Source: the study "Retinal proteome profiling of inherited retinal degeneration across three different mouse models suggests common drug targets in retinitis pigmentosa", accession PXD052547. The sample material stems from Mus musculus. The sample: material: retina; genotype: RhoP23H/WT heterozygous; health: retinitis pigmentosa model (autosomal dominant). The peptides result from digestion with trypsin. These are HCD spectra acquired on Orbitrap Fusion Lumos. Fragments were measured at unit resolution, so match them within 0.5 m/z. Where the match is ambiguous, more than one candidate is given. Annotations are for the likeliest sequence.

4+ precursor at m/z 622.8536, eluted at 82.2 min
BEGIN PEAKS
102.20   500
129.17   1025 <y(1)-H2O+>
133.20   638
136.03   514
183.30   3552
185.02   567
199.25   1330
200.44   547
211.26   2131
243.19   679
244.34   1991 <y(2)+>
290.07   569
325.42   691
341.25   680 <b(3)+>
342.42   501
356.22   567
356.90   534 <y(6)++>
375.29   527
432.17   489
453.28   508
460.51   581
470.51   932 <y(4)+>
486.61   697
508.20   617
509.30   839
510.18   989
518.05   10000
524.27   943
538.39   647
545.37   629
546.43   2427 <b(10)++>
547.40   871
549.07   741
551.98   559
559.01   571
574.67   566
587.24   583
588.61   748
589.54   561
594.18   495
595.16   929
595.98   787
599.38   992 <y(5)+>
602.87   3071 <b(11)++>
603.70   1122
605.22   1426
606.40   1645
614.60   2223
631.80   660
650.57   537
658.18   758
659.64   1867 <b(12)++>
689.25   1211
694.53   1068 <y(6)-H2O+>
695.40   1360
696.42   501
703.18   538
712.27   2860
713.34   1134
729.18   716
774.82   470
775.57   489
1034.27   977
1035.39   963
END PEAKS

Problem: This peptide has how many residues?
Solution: The peptide has 22 residues.

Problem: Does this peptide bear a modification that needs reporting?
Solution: Yes: carbamidomethylation on C14.

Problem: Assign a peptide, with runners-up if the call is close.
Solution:
  KLVPDTTHAQILAC(+57.02)EVLELLPK (confidence 99%)